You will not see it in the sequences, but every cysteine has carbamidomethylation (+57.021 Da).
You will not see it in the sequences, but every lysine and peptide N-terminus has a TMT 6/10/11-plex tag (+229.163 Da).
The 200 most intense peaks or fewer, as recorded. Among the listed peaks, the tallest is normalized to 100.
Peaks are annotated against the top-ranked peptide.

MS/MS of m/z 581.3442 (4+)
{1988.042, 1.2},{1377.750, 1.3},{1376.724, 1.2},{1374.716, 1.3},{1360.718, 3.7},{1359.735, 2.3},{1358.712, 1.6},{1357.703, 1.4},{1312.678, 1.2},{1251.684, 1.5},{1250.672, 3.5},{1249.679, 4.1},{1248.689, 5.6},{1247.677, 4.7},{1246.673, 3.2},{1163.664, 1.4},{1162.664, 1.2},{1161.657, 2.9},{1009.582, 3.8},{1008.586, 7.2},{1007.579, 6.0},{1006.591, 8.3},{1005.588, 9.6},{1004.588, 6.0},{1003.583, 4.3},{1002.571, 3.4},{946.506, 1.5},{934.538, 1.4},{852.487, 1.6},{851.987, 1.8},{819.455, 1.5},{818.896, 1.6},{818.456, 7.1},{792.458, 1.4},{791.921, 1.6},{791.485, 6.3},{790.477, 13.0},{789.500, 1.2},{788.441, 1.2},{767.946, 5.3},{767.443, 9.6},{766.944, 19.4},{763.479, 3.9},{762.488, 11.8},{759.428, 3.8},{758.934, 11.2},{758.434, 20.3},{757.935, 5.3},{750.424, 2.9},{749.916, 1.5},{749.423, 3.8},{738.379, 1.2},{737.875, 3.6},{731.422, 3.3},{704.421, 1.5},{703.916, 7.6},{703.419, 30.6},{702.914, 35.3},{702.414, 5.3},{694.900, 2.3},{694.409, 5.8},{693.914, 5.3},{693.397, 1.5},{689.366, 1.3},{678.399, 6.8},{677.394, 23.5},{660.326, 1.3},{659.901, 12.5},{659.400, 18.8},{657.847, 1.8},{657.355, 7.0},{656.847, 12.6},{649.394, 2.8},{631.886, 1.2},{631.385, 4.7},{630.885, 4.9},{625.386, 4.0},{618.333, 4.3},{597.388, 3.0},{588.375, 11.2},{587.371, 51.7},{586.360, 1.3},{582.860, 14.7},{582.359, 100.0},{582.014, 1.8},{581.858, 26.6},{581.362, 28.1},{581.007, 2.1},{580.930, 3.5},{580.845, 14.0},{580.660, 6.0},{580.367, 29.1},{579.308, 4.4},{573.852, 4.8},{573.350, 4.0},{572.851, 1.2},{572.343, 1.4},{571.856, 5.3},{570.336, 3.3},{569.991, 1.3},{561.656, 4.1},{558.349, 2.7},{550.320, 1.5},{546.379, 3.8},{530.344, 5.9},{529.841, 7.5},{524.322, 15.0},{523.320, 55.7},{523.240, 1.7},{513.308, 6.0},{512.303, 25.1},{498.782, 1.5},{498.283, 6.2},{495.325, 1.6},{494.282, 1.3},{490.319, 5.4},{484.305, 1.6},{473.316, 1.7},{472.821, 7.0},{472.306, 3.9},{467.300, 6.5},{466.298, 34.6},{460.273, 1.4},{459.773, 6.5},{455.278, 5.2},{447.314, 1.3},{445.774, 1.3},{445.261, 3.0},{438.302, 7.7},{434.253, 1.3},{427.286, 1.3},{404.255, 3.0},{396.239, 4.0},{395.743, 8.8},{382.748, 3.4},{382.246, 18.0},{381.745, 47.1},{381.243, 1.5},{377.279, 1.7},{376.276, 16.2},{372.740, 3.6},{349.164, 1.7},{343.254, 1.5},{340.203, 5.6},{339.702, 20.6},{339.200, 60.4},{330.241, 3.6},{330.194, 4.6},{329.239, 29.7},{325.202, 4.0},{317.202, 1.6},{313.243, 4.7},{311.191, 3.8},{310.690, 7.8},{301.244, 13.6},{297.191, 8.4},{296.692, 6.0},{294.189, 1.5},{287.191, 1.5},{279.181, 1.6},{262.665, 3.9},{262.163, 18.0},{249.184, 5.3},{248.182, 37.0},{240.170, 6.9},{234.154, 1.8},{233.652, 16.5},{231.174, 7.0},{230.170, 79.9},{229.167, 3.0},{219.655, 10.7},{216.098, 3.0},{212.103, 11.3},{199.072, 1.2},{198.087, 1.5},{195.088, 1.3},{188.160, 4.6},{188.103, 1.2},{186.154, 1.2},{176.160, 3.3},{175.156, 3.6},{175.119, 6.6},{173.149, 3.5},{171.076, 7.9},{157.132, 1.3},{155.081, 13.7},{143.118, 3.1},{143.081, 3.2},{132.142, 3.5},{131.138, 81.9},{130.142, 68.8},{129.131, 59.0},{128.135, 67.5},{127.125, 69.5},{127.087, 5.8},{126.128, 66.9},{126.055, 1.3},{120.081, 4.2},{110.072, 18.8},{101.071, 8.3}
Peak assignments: 376.276 [y1]; 490.319 [y2]; 587.371 [y3]; 294.189 [y3^2]; 472.821 [y4^2]; 529.841 [y5^2]; 630.885 [y7^2]; 659.400 [y8^2]; 702.914 [y9^2]; 766.944 [y10^2]; 329.239 [b1]; 466.298 [b2]; 233.652 [b2^2]; 523.320 [b3]; 262.163 [b3^2]; 310.690 [b4^2]; 677.394 [b5]; 339.200 [b5^2]; 790.477 [b6]; 395.743 [b6^2]; 459.773 [b7^2]; 472.306 [y2-H2O]; 571.856 [y6-NH3^2]; 693.914 [y9-H2O^2]; 757.935 [y10-H2O^2]; 758.434 [y10-NH3^2]; 330.194 [b5-H2O^2]; 494.282 [b8-H2O^2]; 1246.673 [b11-H2O]; 1360.718 [b12-H2O]; 301.244 [a1]; 438.302 [a2]; 495.325 [a3]; 762.488 [a6]; 127.087 [internal GP-CO]; 155.081 [internal GP]; 188.103 [internal QS-CO]; 195.088 [internal HG]; 198.087 [internal QS-H2O]; 212.103 [internal PN]; 216.098 [internal QS]; 349.164 [internal HGPG]; 101.071 [immonium Q]; 110.072 [immonium H]; 230.170 [tag ion]; 126.128 [tag reporter]; 127.125 [tag reporter]; 128.135 [tag reporter]; 129.131 [tag reporter]; 130.142 [tag reporter]; 131.138 [tag reporter]; 132.142 [tag reporter isotope]; 231.174 [tag ion isotope]; 234.154 [b2^2 isotope]; 262.665 [b3^2 isotope]; 311.191 [b4^2 isotope]; 330.241 [b1 isotope]; 339.702 [b5^2 isotope]; 340.203 [b5^2 2nd isotope]; 377.279 [y1 isotope]; 460.273 [b7^2 isotope]; 467.300 [b2 isotope]; 524.322 [b3 isotope]; 530.344 [y5^2 isotope]; 588.375 [y3 isotope]; 631.385 [y7^2 isotope]; 631.886 [y7^2 2nd isotope]; 659.901 [y8^2 isotope]; 678.399 [b5 isotope]; 703.419 [y9^2 isotope]; 703.916 [y9^2 2nd isotope]; 704.421 [y9^2 3rd isotope]; 758.934 [y10-NH3^2 isotope]; 767.443 [y10^2 isotope]; 767.946 [y10^2 2nd isotope]; 791.485 [b6 isotope]; 1247.677 [b11-H2O isotope]; 1248.689 [b11-H2O 2nd isotope]
Top candidate: VHGPGIQSGTTNKPNK
Confidence: 99%
PTMs: only the fixed ones
Mass error: +2.3 ppm
Matched intensity: 65%
Backbone bonds with an ion: 14 of 15
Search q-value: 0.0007
Neutral mass: 2321.348 Da
Order taken from the database: none

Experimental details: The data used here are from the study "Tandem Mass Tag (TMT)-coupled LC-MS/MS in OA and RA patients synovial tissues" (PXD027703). The analysed material came from Homo sapiens. Sample details: run type: fraction series; material: synovial tissue; mixed groups: rheumatoid arthritis pools and osteoarthritis pools; extract: high pH reversed-phase peptide fraction. The digestion used trypsin. The instrument in this experiment was Q Exactive; ions were fragmented by HCD.